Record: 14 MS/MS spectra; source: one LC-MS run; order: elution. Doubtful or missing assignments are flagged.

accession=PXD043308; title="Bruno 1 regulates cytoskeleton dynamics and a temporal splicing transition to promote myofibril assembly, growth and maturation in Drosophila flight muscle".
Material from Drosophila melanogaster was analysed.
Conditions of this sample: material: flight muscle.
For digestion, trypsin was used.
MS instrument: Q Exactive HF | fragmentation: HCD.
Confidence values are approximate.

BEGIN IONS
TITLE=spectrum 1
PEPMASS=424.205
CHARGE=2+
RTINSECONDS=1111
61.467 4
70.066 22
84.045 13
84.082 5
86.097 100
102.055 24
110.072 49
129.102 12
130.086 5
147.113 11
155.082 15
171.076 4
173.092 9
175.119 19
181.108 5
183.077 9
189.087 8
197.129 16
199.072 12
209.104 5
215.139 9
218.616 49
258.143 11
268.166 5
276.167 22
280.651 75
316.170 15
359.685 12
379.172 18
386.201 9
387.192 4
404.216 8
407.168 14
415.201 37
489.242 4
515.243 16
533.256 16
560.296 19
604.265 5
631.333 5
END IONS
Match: ESAHFTR (high)
Peak identities: 84.05 = E-H2O immonium, 102.06 = a1+, 110.07 = H immonium, 175.12 = y1+, 181.11 = internal AH-CO, 189.09 = a2+, 199.07 = b2-H2O+, 209.10 = internal AH, 276.17 = y2+, 280.65 = y4++, 316.17 = y5++, 359.69 = y6++, 407.17 = b4-H2O+, 415.20 = parent-H2O++, 560.30 = y4+, 631.33 = y5+

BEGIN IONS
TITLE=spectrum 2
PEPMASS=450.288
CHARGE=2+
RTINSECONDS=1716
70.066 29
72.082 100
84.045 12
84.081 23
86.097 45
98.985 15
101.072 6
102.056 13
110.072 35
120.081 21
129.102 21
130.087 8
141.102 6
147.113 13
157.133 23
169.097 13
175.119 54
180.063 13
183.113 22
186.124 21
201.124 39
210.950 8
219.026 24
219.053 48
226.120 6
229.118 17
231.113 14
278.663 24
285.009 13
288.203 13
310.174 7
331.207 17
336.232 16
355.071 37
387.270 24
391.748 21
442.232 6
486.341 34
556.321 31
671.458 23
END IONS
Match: none found

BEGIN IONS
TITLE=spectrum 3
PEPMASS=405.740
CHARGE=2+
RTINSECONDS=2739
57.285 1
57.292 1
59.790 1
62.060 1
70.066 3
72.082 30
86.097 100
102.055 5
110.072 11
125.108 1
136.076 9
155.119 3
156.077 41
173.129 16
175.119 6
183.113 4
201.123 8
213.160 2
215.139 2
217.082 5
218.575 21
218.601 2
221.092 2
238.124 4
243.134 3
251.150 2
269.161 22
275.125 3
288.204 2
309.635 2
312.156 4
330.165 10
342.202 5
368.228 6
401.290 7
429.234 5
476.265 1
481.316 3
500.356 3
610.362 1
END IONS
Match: no reliable match

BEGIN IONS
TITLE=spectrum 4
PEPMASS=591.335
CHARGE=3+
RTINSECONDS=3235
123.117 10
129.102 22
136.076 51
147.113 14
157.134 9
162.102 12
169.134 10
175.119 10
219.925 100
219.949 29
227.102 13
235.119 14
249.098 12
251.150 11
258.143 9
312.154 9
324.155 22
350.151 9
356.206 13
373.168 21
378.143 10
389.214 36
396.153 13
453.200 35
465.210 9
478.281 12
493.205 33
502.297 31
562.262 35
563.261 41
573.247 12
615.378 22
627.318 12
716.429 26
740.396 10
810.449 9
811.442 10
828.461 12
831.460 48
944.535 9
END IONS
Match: no reliable match

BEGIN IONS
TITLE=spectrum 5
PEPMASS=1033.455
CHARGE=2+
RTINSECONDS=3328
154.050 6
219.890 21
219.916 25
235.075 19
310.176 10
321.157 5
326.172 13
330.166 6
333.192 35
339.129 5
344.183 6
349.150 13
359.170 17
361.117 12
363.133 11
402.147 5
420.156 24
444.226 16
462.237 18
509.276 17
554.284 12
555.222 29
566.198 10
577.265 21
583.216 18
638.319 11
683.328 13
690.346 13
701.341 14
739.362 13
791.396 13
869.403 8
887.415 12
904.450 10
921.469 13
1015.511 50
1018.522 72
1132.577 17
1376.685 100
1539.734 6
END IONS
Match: none found

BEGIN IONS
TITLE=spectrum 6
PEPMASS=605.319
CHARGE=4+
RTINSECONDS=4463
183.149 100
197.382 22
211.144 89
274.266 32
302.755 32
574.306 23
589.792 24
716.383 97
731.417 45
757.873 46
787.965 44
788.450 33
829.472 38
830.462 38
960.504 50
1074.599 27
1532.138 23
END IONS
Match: SPPIVWIHDYHLMLAANWVR (low)
Peak identities: 574.31 = y4+, 716.38 = y6+, 829.47 = y7+, 960.50 = y8+

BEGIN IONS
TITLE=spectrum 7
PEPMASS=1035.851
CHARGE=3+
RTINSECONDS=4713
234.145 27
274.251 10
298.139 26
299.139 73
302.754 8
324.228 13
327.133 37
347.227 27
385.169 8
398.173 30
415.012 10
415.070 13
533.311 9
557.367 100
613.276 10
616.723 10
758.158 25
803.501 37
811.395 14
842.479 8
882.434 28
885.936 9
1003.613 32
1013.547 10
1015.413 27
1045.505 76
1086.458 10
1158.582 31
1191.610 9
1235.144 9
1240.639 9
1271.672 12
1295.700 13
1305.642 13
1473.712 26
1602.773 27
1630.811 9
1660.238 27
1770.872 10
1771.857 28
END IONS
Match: unidentified

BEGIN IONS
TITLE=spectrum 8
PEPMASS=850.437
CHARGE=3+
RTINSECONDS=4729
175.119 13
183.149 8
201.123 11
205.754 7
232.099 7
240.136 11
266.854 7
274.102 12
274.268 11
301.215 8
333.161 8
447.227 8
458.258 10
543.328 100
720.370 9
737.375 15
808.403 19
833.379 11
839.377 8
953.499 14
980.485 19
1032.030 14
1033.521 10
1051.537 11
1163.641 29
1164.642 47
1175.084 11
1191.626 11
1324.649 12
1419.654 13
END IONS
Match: no peptide assigned

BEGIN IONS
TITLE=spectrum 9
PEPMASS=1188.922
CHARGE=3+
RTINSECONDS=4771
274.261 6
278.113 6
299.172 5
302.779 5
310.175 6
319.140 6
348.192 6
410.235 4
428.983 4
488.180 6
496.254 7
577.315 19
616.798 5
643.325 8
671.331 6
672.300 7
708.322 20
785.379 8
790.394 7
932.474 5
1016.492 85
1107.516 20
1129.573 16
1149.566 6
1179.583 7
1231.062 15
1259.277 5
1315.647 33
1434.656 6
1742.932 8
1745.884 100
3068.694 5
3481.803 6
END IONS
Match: none found

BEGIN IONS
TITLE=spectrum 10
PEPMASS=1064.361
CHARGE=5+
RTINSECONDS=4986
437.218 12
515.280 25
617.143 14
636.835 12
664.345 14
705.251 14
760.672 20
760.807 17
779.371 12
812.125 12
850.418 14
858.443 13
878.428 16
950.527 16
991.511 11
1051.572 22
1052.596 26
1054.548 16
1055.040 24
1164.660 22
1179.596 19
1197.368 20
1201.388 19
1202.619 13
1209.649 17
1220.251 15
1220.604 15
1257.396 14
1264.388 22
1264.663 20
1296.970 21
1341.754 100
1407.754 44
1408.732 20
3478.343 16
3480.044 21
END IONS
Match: none found

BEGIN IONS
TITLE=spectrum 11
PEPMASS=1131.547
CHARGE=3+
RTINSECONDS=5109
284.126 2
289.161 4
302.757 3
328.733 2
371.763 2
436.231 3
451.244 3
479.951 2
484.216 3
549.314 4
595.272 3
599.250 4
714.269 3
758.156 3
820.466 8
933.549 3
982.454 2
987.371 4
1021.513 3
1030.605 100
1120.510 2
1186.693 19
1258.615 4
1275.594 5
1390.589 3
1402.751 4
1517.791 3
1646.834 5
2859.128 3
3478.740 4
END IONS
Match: no reliable match

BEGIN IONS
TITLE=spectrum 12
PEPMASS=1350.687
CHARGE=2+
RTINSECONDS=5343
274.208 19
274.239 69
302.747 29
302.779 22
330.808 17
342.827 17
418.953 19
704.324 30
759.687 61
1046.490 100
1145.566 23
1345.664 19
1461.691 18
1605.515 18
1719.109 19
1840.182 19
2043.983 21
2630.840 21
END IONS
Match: TLVQSQGVQDALDSLVGWVNQAEDK (low)
Peak identities: 704.32 = y6+, 1046.49 = y9+, 1145.57 = y10+, 1345.66 = y12+, 2043.98 = y19+

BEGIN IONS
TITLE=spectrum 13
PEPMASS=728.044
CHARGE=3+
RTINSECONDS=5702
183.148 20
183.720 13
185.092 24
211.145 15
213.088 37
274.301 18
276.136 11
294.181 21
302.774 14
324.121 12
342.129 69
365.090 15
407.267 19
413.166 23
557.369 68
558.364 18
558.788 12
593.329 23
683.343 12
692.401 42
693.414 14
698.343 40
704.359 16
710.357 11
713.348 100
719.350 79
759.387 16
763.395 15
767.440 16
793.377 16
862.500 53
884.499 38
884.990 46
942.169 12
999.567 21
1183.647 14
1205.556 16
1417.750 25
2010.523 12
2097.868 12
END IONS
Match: no reliable match

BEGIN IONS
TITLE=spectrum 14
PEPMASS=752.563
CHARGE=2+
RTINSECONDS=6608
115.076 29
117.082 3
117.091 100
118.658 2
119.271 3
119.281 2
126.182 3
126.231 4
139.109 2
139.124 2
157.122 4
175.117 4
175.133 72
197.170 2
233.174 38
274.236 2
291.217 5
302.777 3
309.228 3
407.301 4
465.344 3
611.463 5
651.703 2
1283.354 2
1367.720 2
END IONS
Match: unknown